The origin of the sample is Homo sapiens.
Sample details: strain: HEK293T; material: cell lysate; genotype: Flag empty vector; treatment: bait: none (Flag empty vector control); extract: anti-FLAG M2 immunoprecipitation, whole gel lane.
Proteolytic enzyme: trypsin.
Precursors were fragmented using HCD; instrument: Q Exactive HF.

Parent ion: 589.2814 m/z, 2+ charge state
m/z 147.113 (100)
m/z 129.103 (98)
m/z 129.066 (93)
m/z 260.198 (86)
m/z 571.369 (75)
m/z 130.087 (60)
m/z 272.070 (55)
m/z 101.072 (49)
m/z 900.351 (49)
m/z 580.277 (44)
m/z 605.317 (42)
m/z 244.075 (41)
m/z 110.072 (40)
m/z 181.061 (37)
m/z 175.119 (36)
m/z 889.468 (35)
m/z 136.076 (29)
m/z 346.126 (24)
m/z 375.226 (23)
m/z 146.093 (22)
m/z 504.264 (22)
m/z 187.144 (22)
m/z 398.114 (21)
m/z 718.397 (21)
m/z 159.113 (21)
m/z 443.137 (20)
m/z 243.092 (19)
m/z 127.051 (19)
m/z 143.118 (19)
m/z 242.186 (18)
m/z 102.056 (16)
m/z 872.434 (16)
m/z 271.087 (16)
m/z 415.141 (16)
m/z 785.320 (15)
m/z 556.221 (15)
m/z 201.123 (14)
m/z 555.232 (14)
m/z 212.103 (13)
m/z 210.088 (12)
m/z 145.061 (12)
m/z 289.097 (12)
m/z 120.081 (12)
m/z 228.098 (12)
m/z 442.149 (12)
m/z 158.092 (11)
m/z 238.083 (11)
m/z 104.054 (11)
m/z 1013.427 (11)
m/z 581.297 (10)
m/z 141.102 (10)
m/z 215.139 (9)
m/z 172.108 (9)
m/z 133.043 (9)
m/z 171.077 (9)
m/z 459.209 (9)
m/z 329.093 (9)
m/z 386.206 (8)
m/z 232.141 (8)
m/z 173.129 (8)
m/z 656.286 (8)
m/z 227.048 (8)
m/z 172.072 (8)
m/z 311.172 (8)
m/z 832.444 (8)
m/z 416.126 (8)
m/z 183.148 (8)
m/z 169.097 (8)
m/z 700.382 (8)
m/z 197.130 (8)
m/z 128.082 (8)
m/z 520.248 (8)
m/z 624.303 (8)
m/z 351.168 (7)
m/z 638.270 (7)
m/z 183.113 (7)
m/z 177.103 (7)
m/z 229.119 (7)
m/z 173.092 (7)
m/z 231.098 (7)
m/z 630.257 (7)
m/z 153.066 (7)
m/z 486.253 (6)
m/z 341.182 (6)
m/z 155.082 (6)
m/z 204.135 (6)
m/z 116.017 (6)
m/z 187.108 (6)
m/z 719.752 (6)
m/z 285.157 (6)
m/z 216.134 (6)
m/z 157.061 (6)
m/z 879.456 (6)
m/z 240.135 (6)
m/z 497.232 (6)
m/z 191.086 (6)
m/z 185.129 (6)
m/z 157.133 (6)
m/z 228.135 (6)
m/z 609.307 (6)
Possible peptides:
  QC[+57.0215]GNLTEDLK, secure, 99%
Modified residues: carbamidomethylation on C2; Monoisotopic mass: 1176.5445 Da; Intensity explained: 55%; Bonds covered: 8 of 9; Protein: Kinesin-like protein KIF11 (KIF11, P52732); Protein positions: 703-712; Species: Homo sapiens; Precursor neutral mass: 1176.548 Da
Explained peaks: 101.072 [a1], 102.056 [imm(E)], 129.103 [y1-H2O], 130.087 [y1-NH3], 133.043 [imm(C(cam))], 147.113 [y1], 172.072 [int GN], 187.144 [int LT-CO], 197.130 [int LT-H2O], 201.123 [int DL-CO], 215.139 [int LT], 228.135 [int NL], 229.119 [int DL], 231.098 [int TE], 242.186 [y2-H2O], 260.198 [y2], 271.087 [b2-H2O], 272.070 [b2-NH3], 285.157 [int GNL], 289.097 [b2], 329.093 [b3-NH3], 346.126 [int TED], 375.226 [y3], 386.206 [int GNLT], 442.149 [b4-H2O], 443.137 [b4-NH3], 459.209 [int LTED], 486.253 [y4-H2O], 504.264 [y4], 555.232 [b5-H2O], 556.221 [b5-NH3], 580.277 [precursor-H2O(2+)], 605.317 [y5], 656.286 [b6-H2O], 700.382 [y6-H2O], 718.397 [y6], 785.320 [b7-H2O], 832.444 [y7], 872.434 [y8-NH3], 889.468 [y8], 900.351 [b8-H2O], 1013.427 [b9-H2O]